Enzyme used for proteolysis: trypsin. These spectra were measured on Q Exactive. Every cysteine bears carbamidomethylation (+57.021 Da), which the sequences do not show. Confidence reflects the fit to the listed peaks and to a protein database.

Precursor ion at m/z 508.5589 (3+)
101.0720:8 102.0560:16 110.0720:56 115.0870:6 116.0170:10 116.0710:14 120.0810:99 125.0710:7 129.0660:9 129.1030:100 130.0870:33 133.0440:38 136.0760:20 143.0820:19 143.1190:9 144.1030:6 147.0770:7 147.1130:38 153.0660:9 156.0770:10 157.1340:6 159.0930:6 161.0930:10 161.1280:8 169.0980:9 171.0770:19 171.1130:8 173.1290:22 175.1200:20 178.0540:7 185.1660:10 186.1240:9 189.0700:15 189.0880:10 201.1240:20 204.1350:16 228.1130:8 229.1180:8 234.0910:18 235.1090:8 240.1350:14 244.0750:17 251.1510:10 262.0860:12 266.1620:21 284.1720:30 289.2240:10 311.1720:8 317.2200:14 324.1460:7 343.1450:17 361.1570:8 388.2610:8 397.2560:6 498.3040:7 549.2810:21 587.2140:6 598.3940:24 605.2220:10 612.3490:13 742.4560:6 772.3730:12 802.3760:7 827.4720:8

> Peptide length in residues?
Residues: 12.

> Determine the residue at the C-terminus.
It is lysine (K).

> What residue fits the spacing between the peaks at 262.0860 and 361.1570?
The match is valine (V): gap 99.0710, residue mass 99.0684.

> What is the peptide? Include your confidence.
CTVEDFCNTIHK
How sure: 0.99

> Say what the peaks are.
| m/z | ion |
|---|---|
| 129.1030 | y(1)-H2O |
| 120.0810 | imm. F |
| 110.0720 | imm. H |
| 147.1130 | y(1) |
| 133.0440 | a(1) |
| 130.0870 | y(1)-NH3 |
| 284.1720 | y(2) |
| 173.1290 | TV-CO internal |
| 266.1620 | y(2)-H2O |
| 201.1240 | TV internal |
| 234.0910 | a(2) |
| 343.1450 | b(3)-H2O |
| 244.0750 | b(2)-H2O |
| 102.0560 | imm. E |
| 612.3490 | y(5) |
| 262.0860 | b(2) |
| 772.3730 | y(6) |
| 251.1510 | IH internal |
| 605.2220 | b(5) |
| 229.1180 | VE internal |
| 361.1570 | b(3) |
| 498.3040 | y(4) |
| 587.2140 | b(5)-H2O |
| 397.2560 | y(3) |

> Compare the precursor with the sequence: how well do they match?
From the calculated m/z, 508.5588, an error of +0.3 ppm follows.

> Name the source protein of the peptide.
Developmentally regulated GTP-binding protein 1 (NCU00389, Q7RYS1), residues 317 to 328.

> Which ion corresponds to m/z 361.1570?
m/z 361.1570 is due to b(3), that is, the first 3 residues (CTV), charge 1+.